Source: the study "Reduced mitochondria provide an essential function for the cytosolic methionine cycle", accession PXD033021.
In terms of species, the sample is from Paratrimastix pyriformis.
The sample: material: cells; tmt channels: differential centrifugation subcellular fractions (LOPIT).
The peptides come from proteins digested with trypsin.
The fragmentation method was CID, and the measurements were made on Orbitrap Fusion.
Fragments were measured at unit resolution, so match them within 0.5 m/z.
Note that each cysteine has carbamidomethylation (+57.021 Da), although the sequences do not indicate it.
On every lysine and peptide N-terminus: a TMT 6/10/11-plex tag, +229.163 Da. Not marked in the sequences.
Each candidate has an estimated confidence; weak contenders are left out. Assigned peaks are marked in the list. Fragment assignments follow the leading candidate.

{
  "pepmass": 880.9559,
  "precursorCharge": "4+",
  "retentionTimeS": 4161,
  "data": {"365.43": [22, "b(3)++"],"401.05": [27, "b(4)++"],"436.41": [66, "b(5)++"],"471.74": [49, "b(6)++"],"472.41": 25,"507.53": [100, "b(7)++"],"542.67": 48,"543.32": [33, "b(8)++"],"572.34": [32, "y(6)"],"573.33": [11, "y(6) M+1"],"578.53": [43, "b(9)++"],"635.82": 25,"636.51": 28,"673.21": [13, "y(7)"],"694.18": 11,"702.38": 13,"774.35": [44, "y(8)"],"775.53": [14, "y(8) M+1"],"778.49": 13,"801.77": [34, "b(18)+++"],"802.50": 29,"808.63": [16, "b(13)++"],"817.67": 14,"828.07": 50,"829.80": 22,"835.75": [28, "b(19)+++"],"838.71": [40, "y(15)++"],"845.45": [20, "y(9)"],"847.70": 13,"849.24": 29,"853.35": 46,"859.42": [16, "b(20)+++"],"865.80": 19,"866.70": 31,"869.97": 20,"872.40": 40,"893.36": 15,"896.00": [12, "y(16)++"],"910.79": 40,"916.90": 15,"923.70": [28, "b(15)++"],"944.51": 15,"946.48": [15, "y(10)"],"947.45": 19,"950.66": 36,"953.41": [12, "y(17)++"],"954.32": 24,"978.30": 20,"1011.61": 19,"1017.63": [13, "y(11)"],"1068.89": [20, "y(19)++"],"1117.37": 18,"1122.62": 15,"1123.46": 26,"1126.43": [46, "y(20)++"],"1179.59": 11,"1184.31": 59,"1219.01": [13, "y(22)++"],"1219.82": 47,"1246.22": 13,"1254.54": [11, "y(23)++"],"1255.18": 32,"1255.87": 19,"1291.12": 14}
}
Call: KAAAAAAAADDDDDDEKATATATTPAAASR [99%]
Mods: only the fixed ones; Calculated mass: 3519.7897 Da; Explained intensity: 45%; Bonds covered: 19 of 29; Precursor neutral mass: 3519.794 Da; Order not shown by the fragments: K1-A3, E16-A18, P25-R30